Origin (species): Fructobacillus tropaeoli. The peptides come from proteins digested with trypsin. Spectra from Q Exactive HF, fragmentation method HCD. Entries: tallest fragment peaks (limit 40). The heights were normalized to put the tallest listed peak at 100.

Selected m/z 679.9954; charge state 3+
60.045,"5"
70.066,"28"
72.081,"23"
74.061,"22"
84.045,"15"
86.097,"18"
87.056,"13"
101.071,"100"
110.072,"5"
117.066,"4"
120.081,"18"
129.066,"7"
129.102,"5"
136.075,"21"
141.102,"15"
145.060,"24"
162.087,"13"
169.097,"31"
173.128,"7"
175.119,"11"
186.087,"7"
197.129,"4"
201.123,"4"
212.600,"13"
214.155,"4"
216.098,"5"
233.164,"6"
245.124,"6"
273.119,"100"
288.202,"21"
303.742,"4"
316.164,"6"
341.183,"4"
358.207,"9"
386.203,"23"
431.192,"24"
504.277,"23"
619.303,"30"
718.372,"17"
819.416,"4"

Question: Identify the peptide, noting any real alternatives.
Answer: SGQLPAFDSTNTTVDSEIR
Match confidence: 99%

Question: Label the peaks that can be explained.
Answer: y1 (175.119) | y2 (288.202) | y4 (504.277) | y5 (619.303) | y6 (718.372) | y7 (819.416) | b2 (145.060) | b3 (273.119) | b4 (386.203) | a1 (60.045) | a2 (117.066) | a3 (245.124) | a4 (358.207) | internal PA-CO (141.102) | internal PA (169.097) | internal TV-CO (173.128) | internal GQ (186.087) | internal TV (201.123) | internal TN (216.098) | internal PAF (316.164) | internal PAFD (431.192) | imm P (70.066) | imm V (72.081) | imm T (74.061) | imm E-H2O (84.045) | imm L/I (86.097) | imm N (87.056) | imm Q (101.071) | imm F (120.081)

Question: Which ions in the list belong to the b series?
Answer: b2, b3 and b4.

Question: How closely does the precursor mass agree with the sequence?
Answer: Referenced to the computed m/z of 679.9956, the error is -0.3 ppm.

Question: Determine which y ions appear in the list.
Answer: y1, y2, y4, y5, y6 and y7.

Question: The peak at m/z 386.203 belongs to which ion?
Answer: The peak at m/z 386.203 is assigned to b4, which represents the first 4 residues (SGQL), charge 1+.